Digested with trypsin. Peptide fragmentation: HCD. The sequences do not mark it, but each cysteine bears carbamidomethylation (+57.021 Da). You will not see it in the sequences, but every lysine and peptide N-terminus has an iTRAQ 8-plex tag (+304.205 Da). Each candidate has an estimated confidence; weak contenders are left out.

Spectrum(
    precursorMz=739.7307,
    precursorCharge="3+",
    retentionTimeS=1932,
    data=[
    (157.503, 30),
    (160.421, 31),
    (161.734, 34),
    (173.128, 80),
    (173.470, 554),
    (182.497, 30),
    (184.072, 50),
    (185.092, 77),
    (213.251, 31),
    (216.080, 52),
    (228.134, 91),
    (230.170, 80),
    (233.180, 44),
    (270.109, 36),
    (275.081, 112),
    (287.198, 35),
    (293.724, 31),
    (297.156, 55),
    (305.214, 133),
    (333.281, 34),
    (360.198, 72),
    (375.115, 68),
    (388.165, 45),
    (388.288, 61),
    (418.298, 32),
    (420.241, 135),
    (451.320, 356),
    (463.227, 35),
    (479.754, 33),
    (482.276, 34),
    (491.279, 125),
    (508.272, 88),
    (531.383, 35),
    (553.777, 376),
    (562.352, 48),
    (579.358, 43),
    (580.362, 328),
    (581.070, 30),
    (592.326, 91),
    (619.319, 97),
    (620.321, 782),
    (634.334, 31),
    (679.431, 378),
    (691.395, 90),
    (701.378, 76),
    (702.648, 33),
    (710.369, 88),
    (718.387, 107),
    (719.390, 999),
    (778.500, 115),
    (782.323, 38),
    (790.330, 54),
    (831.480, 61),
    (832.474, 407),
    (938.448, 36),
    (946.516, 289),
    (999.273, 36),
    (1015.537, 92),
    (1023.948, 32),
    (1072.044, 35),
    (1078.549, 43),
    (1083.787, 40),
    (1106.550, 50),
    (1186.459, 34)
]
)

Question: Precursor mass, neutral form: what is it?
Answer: Result 2216.170 Da; calc: (m/z − 1.00728) × 3.

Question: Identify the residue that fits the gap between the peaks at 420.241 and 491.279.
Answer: Between the peaks lies a gap of 71.038, matching alanine (A), for which the residue mass is 71.037.

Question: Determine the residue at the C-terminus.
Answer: K, that is, lysine.

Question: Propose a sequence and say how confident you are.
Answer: DAEVLNCMTTVVEK, very high

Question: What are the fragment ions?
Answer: {"719.390": "b4", "620.321": "b3", "832.474": "b5", "679.431": "y3", "451.320": "y1", "580.362": "y2", "946.516": "b6", "420.241": "b1", "305.214": "cleaved tag", "491.279": "b2", "778.500": "y4", "275.081": "internal-NC", "592.326": "a3", "228.134": "internal-LN", "691.395": "a4", "701.378": "b4-H2O", "1106.550": "b7", "562.352": "y2-H2O", "388.165": "internal-LNC", "1078.549": "a7"}

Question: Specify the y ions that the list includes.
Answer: y1, y2, y3 and y4.

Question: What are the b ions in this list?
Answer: b1, b2, b3, b4, b5, b6 and b7.

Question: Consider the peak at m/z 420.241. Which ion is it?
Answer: Ion b1 is the peak at m/z 420.241: the first residue (D), charge 1+.

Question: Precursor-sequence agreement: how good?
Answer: Calculated m/z 739.7287 implies an error of +2.7 ppm.